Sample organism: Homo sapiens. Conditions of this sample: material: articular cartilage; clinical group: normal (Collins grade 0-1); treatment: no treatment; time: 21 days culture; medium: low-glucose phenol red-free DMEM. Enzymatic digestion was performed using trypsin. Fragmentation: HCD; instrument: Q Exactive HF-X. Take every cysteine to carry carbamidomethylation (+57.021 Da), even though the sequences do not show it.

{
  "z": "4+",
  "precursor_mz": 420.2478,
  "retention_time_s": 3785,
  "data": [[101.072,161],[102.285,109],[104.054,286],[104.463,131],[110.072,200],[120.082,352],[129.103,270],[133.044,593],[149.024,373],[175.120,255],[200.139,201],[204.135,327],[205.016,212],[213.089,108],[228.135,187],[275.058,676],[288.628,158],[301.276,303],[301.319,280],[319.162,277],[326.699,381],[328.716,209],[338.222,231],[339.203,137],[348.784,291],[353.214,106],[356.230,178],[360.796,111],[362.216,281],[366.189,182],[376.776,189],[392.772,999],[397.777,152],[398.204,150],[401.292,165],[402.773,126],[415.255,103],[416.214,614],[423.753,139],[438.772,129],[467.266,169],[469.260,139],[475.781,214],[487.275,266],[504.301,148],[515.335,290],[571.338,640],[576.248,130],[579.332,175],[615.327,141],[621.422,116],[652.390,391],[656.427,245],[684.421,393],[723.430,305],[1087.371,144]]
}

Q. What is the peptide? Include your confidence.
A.
1. KNLMQLNLAHNILR, 0.99

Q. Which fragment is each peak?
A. 652.390 is y(5); 326.699 is y(5) 2+; 723.430 is y(6); 515.335 is y(4); 104.054 is immonium M; 362.216 is y(6) 2+; 487.275 is b(4); 175.120 is y(1); 338.222 is b(3)-H2O; 475.781 is y(8) 2+; 110.072 is immonium H; 356.230 is b(3); 467.266 is y(8)-NH3 2+; 401.292 is y(3); 101.072 is immonium Q; 615.327 is b(5); 469.260 is b(4)-H2O; 339.203 is b(3)-NH3

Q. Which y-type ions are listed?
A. y1, y3, y4, y5, y6 and y8.